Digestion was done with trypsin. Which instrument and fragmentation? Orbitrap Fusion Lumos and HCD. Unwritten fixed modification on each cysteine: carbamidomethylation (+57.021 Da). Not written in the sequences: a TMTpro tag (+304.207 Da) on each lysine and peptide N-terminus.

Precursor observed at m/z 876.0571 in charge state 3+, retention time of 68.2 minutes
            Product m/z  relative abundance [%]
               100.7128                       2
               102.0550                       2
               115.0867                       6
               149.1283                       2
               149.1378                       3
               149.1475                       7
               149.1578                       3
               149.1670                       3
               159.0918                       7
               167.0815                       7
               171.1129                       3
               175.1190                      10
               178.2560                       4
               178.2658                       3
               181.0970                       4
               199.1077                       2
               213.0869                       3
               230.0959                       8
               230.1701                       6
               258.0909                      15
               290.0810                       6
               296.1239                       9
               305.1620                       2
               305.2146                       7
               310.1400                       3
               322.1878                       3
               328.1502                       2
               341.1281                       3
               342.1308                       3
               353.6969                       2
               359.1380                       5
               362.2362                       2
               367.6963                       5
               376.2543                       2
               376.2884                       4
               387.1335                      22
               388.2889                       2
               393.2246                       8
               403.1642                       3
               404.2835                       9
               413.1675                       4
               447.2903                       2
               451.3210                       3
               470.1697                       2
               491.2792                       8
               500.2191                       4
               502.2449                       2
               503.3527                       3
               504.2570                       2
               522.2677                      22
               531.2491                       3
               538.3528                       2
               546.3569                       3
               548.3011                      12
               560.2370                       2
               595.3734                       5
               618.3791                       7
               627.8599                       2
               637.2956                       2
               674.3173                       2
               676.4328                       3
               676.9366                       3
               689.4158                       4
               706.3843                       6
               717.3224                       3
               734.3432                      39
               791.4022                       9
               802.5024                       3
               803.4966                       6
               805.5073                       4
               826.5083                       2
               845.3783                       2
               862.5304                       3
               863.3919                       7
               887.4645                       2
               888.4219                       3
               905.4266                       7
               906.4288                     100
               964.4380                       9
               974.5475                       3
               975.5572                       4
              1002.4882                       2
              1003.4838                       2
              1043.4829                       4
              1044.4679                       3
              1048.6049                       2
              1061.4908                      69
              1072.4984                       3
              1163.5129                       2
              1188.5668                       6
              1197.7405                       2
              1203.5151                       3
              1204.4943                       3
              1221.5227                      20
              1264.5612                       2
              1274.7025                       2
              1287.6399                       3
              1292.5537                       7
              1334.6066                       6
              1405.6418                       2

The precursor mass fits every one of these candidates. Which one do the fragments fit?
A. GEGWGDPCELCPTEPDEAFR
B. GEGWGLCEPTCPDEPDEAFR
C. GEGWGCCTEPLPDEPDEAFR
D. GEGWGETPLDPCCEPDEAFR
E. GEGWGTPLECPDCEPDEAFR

Candidate A.

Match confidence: 0.99
Explained peaks: 175.1190 -> y1+ | 322.1878 -> y2+ | 393.2246 -> y3+ | 522.2677 -> y4+ | 637.2956 -> y5+ | 734.3432 -> y6+ | 863.3919 -> y7+ | 964.4380 -> y8+ | 1061.4908 -> y9+ | 531.2491 -> y9++ | 1221.5227 -> y10+ | 1334.6066 -> y11+ | 362.2362 -> b1+ | 491.2792 -> b2+ | 548.3011 -> b3+ | 791.4022 -> b5+ | 906.4288 -> b6+ | 1003.4838 -> b7+ | 1163.5129 -> b8+ | 1292.5537 -> b9+ | 1405.6418 -> b10+ | 305.1620 -> y2-NH3+ | 504.2570 -> y4-H2O+ | 717.3224 -> y6-NH3+ | 845.3783 -> y7-H2O+ | 1043.4829 -> y9-H2O+ | 1044.4679 -> y9-NH3+ | 1203.5151 -> y10-H2O+ | 1204.4943 -> y10-NH3+ | 888.4219 -> b6-H2O+ | 1264.5612 -> a9+ | 171.1129 -> int(PT-CO) | 181.0970 -> int(PT-H2O) | 199.1077 -> int(PT) | 213.0869 -> int(DP) | 230.0959 -> int(PC-CO) | 258.0909 -> int(PC) | 290.0810 -> int(CE) | 310.1400 -> int(PTE-H2O) | 328.1502 -> int(PTE) | 342.1308 -> int(EPD) | 359.1380 -> int(WGD) | 387.1335 -> int(PCE) | 403.1642 -> int(CEL) | 413.1675 -> int(PDEA) | 500.2191 -> int(PCEL) | 560.2370 -> int(PDEAF) | 102.0550 -> immonium E | 159.0918 -> immonium W | 305.2146 -> whole tag